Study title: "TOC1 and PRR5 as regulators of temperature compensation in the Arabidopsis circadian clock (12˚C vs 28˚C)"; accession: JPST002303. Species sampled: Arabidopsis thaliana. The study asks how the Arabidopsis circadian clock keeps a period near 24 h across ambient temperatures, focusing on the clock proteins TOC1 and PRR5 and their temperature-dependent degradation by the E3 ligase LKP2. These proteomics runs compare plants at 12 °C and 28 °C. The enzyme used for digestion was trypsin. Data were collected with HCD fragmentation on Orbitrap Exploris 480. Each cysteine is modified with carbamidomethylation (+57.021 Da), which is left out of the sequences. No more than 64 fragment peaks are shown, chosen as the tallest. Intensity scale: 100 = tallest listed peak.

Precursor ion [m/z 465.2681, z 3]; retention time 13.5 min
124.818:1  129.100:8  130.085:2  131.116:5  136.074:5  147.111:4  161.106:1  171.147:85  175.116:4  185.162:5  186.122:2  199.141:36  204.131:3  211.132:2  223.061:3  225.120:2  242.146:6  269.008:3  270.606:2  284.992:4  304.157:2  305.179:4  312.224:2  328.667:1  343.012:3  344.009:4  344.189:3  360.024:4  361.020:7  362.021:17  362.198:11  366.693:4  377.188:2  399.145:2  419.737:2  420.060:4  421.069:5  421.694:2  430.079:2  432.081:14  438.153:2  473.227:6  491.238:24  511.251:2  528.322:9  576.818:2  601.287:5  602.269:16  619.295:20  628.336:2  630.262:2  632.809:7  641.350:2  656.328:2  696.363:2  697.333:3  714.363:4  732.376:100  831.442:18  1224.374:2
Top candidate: LQEREPLPQKR
Chance of being right: 0.90
Modifications: none
Chemical formula: C60H104N20O18
Theoretical neutral mass: 1392.7837 Da
Precursor mass error: -0.9 ppm
Intensity explained: 6%
Cleavages seen: 4 of 10
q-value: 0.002
Measured neutral mass: 1392.782 Da
Order taken from the database: L1-Q2, E3-E5, P6-L7, P8-K10
Matched peaks:
175.116,y1
225.120,b2-NH3
242.146,b2
328.667,b5++
528.322,y4
576.818,y9++
628.336,a5
656.328,b5
Probable second peptide in the scan: VVLQEGTGK (2+), giving y1 147.111, b2 199.141, y2 204.131, y3 305.179, b3 312.224, y4 362.198, y5 491.238, y6 619.295, y7 732.376, y8 831.442